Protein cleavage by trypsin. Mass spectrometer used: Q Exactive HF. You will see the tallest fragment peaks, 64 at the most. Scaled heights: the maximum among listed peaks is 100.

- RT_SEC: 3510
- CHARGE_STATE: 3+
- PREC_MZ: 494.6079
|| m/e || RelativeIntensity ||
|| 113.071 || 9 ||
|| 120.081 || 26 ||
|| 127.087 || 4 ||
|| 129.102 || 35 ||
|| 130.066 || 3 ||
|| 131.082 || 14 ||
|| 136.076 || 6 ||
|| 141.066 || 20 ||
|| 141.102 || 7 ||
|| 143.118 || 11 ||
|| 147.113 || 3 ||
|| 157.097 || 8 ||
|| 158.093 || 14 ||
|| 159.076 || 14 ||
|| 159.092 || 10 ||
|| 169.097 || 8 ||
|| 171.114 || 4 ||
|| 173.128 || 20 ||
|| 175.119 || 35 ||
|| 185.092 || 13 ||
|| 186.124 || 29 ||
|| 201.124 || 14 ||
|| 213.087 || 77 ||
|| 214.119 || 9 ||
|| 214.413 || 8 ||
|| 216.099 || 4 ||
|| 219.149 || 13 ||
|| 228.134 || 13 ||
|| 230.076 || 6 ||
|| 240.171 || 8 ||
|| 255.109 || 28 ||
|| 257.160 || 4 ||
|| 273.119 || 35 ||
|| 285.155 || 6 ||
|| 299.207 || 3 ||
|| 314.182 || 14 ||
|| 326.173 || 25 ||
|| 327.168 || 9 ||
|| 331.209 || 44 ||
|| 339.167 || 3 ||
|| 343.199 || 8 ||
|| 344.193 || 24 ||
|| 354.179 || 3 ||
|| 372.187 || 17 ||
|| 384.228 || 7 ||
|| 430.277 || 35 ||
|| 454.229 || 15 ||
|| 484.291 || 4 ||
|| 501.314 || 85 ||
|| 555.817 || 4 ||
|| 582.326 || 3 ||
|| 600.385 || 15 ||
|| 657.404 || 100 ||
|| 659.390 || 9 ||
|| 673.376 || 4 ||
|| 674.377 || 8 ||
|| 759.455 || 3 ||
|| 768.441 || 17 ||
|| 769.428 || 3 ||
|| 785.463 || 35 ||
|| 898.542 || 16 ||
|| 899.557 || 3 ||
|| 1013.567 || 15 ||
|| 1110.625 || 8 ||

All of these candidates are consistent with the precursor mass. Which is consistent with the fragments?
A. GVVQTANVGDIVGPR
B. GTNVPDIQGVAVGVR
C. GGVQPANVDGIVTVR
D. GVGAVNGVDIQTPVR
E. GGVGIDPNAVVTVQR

Answer: B

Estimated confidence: high
Matched peaks:
129.102	internal GV-28
131.082	a2
141.066	b2-18
143.118	internal VA-28
157.097	internal GV
158.093	y1-17
159.076	b2
171.114	internal VA
175.119	y1
185.092	internal PD-28
186.124	internal NV-28
213.087	internal PD
214.119	internal NV
216.099	internal TN
228.134	internal GVA
255.109	b3-18
257.160	y2-17
273.119	b3
285.155	internal QGV
314.182	y3-17
326.173	internal PDI
331.209	y3
344.193	a4
354.179	b4-18
372.187	b4
430.277	y4
454.229	internal PDIQ
484.291	y5-17
501.314	y5
555.817	y11^2+
600.385	y6
657.404	y7
768.441	y8-17
785.463	y8
898.542	y9
1013.567	y10
1110.625	y11